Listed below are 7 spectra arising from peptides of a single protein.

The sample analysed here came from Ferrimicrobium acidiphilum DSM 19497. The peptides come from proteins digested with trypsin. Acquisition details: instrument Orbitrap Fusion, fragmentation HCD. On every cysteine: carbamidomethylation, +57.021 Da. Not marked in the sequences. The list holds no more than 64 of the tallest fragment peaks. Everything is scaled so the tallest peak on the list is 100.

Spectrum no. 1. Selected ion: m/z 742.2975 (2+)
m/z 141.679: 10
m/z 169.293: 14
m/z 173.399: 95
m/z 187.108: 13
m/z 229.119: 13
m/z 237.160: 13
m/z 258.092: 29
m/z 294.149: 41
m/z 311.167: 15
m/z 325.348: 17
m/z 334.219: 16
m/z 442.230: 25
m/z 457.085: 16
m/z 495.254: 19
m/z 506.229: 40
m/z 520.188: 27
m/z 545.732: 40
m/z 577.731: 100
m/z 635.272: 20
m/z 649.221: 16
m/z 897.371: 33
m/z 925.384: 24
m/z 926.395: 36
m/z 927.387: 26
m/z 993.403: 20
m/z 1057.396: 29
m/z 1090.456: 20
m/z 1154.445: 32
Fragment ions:
258.092	int(PC)
294.149	y2
442.230	y4-CH4SO
506.229	y4
520.188	int(PCFD)
545.732	y9-CH4SO^2
577.731	y9^2
635.272	y5
897.371	y7
993.403	y8-CH4SO
1057.396	y8
1090.456	y9-CH4SO
1154.445	y9
Interpretation: [Gln->pyro-Glu]-QAFPCFDEPDM[Oxidation]K
Chance of being right: 0.99

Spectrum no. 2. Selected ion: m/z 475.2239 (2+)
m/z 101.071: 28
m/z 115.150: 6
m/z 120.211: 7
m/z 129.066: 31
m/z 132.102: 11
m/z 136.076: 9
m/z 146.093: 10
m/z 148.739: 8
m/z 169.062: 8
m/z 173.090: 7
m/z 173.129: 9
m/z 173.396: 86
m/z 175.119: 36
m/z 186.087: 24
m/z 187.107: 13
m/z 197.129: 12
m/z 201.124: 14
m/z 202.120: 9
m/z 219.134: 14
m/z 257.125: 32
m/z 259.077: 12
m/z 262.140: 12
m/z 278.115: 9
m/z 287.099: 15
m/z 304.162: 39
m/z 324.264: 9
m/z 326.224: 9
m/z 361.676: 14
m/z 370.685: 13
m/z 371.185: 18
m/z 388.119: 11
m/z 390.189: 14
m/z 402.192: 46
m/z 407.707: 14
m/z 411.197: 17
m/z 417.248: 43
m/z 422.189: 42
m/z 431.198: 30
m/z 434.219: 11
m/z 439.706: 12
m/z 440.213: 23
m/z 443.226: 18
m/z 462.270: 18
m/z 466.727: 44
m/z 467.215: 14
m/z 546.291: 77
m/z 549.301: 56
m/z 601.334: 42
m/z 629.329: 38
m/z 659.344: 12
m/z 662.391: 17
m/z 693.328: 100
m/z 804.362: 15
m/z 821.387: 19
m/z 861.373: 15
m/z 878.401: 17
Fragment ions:
101.071	a2
129.066	b2
175.119	y1
186.087	int(GQ)
257.125	b3
304.162	y2
402.192	y6-H2O^2
407.707	y7-CH4SO^2
411.197	y6^2
417.248	y3
431.198	y7-NH3^2
439.706	y7^2
443.226	precursor-CH4SO^2
546.291	y4
629.329	y5-CH4SO
693.328	y5
804.362	y6-NH3
821.387	y6
861.373	y7-NH3
878.401	y7
Interpretation: AGQM[Oxidation]ELER
Chance of being right: 0.99

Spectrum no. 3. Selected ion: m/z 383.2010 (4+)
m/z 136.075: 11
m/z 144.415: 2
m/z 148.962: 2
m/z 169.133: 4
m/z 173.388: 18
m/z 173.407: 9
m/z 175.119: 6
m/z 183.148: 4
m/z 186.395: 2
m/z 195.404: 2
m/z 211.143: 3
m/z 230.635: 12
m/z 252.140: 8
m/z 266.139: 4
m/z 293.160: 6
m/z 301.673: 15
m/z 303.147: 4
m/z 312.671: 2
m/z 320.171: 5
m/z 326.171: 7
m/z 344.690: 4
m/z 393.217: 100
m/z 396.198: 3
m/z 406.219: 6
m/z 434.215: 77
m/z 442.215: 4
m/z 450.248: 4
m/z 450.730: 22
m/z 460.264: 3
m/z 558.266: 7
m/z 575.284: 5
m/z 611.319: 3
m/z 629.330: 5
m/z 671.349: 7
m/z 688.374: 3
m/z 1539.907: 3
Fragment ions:
136.075	Imm-Y
175.119	y1
183.148	int(PL-CO)
211.143	int(PL)
230.635	y3^2
266.139	b4^2
303.147	b2-NH3
320.171	b2
326.171	int(DPL)
344.690	y5^2
393.217	y6^2
406.219	a3
434.215	b3
442.215	y7-NH3^2
450.730	y7^2
460.264	y3
558.266	y4-NH3
575.284	y4
611.319	int(PLDER)
671.349	y5-NH3
688.374	y5
Interpretation: YRNPVDPLDERR
Chance of being right: 0.99

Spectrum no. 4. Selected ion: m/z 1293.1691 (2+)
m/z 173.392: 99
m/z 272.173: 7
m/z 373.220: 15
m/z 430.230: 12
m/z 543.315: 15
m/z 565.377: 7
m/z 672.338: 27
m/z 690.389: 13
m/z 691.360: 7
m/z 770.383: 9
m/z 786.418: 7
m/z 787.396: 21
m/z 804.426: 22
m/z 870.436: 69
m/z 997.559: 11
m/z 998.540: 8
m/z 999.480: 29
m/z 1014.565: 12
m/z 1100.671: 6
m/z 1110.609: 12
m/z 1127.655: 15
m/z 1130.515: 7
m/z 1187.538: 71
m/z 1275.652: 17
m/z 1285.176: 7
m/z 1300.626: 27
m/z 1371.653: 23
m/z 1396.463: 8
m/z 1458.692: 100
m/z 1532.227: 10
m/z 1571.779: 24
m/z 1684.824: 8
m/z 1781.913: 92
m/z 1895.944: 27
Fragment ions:
272.173	y2
373.220	y3
430.230	b4
543.315	b5
672.338	y6
690.389	b6
786.418	b7-H2O
787.396	b7-NH3
804.426	b7
870.436	y8
999.480	y9
1014.565	b9
1110.609	b10-NH3
1127.655	b10
1130.515	y10
1187.538	y11
1300.626	y12
1371.653	y13
1458.692	y14
1571.779	y15
1781.913	y17
1895.944	y18
Interpretation: LTTNIFNPLISALGMEPTPSDTPR
Chance of being right: 0.99

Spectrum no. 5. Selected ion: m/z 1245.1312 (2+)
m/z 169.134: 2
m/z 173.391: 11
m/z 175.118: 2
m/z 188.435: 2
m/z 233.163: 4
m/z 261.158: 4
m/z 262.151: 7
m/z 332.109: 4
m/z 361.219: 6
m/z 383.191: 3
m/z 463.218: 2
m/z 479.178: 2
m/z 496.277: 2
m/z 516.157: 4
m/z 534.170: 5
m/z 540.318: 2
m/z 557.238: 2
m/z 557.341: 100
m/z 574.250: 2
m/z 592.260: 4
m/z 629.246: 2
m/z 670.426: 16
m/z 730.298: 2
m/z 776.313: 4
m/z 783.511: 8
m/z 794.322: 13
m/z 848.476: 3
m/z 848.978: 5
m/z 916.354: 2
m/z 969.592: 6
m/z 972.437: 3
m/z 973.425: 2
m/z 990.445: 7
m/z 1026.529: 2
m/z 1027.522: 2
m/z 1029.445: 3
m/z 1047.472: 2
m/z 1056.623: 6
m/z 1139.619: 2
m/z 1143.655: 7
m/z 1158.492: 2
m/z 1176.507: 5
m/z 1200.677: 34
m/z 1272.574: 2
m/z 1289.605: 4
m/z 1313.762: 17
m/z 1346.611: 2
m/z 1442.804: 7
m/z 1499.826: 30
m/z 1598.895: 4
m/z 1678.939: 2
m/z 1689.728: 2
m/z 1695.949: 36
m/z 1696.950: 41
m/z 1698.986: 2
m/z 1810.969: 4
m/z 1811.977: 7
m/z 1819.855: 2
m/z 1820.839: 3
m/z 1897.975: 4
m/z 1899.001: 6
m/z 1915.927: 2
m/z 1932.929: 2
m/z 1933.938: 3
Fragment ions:
175.118	y1
233.163	a2
261.158	b2
262.151	y2
332.109	int(SDE)
361.219	y3
383.191	int(PVGE)
463.218	b4
496.277	int(PVGEI)
540.318	y5-NH3
557.341	y5
574.250	b5-H2O
592.260	b5
670.426	y6
776.313	b7-H2O
783.511	y7
794.322	b7
848.476	y16^2
848.978	y16^2+i
969.592	y8
972.437	b9-H2O
990.445	b9
1047.472	b10
1056.623	y9
1143.655	y10
1158.492	b11-H2O
1176.507	b11
1200.677	y11
1289.605	b12
1313.762	y12
1346.611	b13
1442.804	y13
1499.826	y14
1598.895	y15
1695.949	y16
1696.950	y16+i
1810.969	y17
1811.977	y17+i
1819.855	b17
1932.929	b18
1933.938	b18+i
Interpretation: FLSDESDPVGEIGSSWLIPVVSR
Chance of being right: 0.99

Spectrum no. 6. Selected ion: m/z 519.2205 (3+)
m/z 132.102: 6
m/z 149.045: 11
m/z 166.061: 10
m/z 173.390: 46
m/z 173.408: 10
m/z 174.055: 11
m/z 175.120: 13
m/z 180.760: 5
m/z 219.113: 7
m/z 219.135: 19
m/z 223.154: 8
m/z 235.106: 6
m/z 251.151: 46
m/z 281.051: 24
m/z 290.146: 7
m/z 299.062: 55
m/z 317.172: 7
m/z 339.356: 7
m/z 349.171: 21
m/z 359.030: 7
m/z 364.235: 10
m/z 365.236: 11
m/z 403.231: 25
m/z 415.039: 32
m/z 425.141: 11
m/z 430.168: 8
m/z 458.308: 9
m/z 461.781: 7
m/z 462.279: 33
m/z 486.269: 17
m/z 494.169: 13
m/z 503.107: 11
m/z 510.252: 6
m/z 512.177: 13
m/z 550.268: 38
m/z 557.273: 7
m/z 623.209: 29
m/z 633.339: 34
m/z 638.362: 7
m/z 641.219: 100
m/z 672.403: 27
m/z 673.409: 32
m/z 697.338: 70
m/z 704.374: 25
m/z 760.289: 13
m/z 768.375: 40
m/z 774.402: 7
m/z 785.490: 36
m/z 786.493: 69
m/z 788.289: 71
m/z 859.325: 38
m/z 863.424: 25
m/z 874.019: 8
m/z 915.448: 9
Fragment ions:
175.120	y1
219.113	int(FA)
290.146	y2
317.172	y5-CH4SO^2
349.171	y5^2
403.231	y3
425.141	b4
430.168	b8^2
486.269	y4-CH4SO
494.169	b5-H2O
512.177	b5
550.268	y4
623.209	b6-H2O
633.339	y5-CH4SO
641.219	b6
697.338	y5
704.374	y6-CH4SO
760.289	a7
768.375	y6
788.289	b7
859.325	b8
915.448	y7
Interpretation: HGDDSEFAFM[Oxidation]LDR
Chance of being right: 0.99

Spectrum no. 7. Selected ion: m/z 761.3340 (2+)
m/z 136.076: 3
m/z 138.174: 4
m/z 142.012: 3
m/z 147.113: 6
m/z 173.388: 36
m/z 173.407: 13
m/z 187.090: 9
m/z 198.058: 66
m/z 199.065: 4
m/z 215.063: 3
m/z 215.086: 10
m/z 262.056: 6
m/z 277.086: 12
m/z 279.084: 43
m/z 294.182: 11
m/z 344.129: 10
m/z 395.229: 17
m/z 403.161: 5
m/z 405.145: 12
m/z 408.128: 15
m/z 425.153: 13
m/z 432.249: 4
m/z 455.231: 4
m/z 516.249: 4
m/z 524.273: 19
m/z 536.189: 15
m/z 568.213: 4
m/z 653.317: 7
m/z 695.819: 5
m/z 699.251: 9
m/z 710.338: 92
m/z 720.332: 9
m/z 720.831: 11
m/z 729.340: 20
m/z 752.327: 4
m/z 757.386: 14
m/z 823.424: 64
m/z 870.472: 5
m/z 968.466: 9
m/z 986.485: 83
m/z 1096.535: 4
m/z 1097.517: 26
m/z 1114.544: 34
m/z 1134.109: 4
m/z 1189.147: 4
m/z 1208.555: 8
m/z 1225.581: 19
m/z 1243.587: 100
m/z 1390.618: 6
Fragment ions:
136.076	Imm-Y
147.113	y1
215.086	b2-CH4SO
277.086	int(M[Oxidation]E)
279.084	b2
294.182	y2
344.129	b3-CH4SO
395.229	y3
405.145	int(M[Oxidation]EQ)
408.128	b3
524.273	y4
536.189	b4
568.213	int(M[Oxidation]EQY)
653.317	y5
695.819	y11^2
699.251	b5
710.338	y6
729.340	precursor-CH4SO^2
752.327	precursor-H2O^2
823.424	y7
968.466	y8-H2O
986.485	y8
1096.535	y9-H2O
1097.517	y9-NH3
1114.544	y9
1225.581	y10-H2O
1243.587	y10
1390.618	y11
Interpretation: MM[Oxidation]EQYLGEETFK
Chance of being right: 0.98

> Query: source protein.
Aminopeptidase (pepN, A0A0D8FXE1).

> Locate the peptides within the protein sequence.
QAFPCFDEPDMK (136-147), AGQMELER (287-294), MMEQYLGEETFK (395-406), FLSDESDPVGEIGSSWLIPVVSR (472-494), LTTNIFNPLISALGMEPTPSDTPR (615-638), HGDDSEFAFMLDR (692-704), YRNPVDPLDERR (705-716).

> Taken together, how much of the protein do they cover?
12% coverage, from 104 of 847 residues.